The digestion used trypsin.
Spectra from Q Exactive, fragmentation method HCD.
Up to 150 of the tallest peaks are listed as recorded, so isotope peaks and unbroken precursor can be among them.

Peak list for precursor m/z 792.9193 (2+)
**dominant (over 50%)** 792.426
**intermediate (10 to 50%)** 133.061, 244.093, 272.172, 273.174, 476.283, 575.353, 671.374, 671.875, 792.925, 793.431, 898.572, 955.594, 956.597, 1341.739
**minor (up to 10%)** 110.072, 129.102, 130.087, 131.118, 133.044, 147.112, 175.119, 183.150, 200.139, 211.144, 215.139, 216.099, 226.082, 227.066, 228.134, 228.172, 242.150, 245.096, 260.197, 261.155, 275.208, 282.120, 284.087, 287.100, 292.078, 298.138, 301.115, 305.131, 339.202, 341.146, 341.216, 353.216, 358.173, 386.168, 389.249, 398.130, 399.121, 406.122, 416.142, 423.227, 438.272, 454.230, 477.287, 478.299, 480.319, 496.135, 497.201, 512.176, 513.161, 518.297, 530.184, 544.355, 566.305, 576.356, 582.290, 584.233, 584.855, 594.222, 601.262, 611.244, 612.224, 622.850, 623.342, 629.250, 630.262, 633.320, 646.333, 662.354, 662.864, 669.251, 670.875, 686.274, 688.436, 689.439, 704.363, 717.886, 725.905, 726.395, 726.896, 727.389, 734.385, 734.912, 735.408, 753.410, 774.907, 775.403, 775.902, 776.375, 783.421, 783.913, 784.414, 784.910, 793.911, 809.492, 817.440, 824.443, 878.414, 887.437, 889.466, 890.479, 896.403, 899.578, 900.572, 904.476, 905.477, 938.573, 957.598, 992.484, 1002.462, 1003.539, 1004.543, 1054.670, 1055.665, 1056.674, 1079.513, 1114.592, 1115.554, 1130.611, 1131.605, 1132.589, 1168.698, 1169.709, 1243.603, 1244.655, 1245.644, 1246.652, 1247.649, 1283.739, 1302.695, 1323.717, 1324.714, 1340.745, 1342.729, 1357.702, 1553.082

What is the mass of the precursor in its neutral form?
Result 1583.824 Da; calc: (m/z − 1.00728) × 2.

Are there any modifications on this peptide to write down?
No modification to report.

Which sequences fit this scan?
1) DQPLQVSLADKENK: 0.98

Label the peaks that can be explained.
147.11 = y1, 261.16 = y2, 518.30 = y4, 633.32 = y5, 704.36 = y6, 817.44 = y7, 904.48 = y8, 1003.54 = y9, 1131.61 = y10, 566.31 = y10 2+, 622.85 = y11 2+, 1341.74 = y12, 671.37 = y12 2+, 244.09 = b2, 341.15 = b3, 454.23 = b4, 582.29 = b5, 129.10 = y1-H2O, 130.09 = y1-NH3, 887.44 = y8-NH3, 1114.59 = y10-NH3, 1323.72 = y12-H2O, 662.86 = y12-NH3 2+, 726.40 = y13-H2O 2+, 726.90 = y13-NH3 2+, 226.08 = b2-H2O, 227.07 = b2-NH3, 216.10 = a2, 783.91 = p-H2O 2+, 339.20 = internal-QPL, 438.27 = internal-PLQV, 245.10 = b2 isotope, 671.88 = y12 2+ isotope, 784.41 = p-H2O 2+ isotope, 784.91 = p-H2O 2+ 2nd isotope, 905.48 = y8 isotope, 1004.54 = y9 isotope, 1324.71 = y12-H2O isotope
Likely also present: DQGDNVGPLIVSNKK, 2+, precursor 792.42. Ions: 275.21 = y2, 301.12 = b3, 389.25 = y3, 416.14 = b4, 476.28 = y4, 530.18 = b5, 575.35 = y5, 629.25 = b6, 686.27 = b7, 688.44 = y6, 898.57 = y8, 955.59 = y9, 1054.67 = y10, 1283.74 = y12